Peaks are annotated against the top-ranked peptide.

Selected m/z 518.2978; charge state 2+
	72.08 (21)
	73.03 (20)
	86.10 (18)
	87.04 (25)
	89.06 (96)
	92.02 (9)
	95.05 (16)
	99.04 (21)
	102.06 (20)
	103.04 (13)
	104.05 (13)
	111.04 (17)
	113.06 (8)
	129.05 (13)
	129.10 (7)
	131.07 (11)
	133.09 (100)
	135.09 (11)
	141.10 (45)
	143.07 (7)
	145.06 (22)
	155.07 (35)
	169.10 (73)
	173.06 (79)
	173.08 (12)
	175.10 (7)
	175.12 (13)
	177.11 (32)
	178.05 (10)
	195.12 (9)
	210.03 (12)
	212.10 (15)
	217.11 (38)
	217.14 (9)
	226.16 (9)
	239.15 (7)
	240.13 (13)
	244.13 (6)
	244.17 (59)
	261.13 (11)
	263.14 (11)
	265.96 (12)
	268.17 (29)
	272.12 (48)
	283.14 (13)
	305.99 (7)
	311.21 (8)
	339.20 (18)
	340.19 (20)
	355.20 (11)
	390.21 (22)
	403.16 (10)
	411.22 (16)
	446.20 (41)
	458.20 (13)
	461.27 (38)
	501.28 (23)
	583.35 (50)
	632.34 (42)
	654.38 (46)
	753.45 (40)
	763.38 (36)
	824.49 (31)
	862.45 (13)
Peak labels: y2 = 244.17, y5 = 583.35, y6 = 654.38, y7 = 753.45, y8 = 824.49, y9(2+) = 461.27, b2 = 212.10, b3 = 283.14, y1-H2O = 129.10, y2-H2O = 226.16, y3-H2O = 355.20, int. PAV = 268.17, int. PAVA = 339.20, int. PIE = 340.19, int. APIE = 411.22, immonium V = 72.08, immonium L/I = 86.10, immonium E = 102.06
ID: (+43.01)-APAVAPIEPK - more likely than not, 80%
Observed mass: 1034.581 Da

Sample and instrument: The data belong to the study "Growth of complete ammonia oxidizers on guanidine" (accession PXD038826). Derived from Candidatus Nitrospira inopinata. The protease used was trypsin. Instrument: Q Exactive HF (fragmentation by HCD).